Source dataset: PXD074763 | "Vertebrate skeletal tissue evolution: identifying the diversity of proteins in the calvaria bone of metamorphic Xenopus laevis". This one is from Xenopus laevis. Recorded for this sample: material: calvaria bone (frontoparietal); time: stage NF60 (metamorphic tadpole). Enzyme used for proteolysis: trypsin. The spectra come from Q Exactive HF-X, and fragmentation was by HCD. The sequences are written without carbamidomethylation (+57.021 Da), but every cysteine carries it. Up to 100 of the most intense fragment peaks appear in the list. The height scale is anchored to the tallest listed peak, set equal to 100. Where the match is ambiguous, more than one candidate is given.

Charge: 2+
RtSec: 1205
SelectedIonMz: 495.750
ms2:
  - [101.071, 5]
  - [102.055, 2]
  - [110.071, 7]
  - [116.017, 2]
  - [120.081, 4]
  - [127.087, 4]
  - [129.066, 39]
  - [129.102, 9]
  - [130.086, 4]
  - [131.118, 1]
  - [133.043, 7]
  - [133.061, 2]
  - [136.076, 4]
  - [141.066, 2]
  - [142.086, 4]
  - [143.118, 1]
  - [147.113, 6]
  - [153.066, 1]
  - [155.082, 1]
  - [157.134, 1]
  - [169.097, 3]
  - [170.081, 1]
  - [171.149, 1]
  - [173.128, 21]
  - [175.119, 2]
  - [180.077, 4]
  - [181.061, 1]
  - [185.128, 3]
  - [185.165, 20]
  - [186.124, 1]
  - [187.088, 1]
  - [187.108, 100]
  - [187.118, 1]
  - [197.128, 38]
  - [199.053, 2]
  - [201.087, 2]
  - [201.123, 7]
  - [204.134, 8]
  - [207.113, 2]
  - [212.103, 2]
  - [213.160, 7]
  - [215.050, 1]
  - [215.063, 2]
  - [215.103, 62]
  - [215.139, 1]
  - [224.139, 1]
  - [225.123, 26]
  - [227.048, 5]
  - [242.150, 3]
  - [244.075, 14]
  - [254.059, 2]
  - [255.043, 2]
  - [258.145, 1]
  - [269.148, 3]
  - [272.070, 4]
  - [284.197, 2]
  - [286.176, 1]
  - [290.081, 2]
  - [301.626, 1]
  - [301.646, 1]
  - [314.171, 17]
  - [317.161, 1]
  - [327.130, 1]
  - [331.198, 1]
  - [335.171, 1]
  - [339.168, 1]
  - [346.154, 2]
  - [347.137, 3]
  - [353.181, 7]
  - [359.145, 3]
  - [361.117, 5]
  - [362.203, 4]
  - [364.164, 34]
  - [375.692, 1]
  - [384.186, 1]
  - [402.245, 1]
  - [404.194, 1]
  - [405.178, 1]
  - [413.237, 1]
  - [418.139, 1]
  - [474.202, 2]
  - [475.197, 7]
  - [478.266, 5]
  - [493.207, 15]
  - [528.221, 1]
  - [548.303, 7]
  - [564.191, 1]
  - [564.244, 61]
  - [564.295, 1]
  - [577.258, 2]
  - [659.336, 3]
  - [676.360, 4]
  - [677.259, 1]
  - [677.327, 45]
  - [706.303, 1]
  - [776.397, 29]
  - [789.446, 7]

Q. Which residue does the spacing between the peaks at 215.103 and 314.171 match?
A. The residue matching the gap of 99.068 is valine (V), residue mass 99.068.

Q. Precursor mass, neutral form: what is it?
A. Neutral mass = 2 × (m/z − 1.00728) = 989.485 Da.

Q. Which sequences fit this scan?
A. DVVIAECGK
Probability: 0.99

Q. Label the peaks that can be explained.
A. 102.06 is E immonium | 129.10 is y1-H2O | 130.09 is y1-NH3 | 133.04 is C(cam) immonium | 147.11 is y1 | 157.13 is int. IA-CO | 185.13 is int. IA | 185.17 is int. VI-CO | 186.12 is y2-H2O | 187.11 is a2 | 201.09 is int. AE | 204.13 is y2 | 213.16 is int. VI | 215.10 is b2 | 272.07 is int. EC-H2O | 284.20 is int. VIA | 286.18 is a3 | 290.08 is int. EC | 314.17 is b3 | 339.17 is y6++ | 346.15 is y3-H2O | 347.14 is y3-NH3 | 361.12 is int. AEC | 364.16 is y3 | 413.24 is int. VIAE | 418.14 is int. AECG | 474.20 is int. IAEC | 475.20 is y4-H2O | 493.21 is y4 | 564.24 is y5 | 677.33 is y6 | 776.40 is y7

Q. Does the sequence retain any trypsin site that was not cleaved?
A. There are none.

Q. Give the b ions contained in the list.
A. b2 and b3.

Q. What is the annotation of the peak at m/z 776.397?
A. The ion y7 gives the peak at m/z 776.397; it corresponds to the last 7 residues (VIAECGK), charge 1+.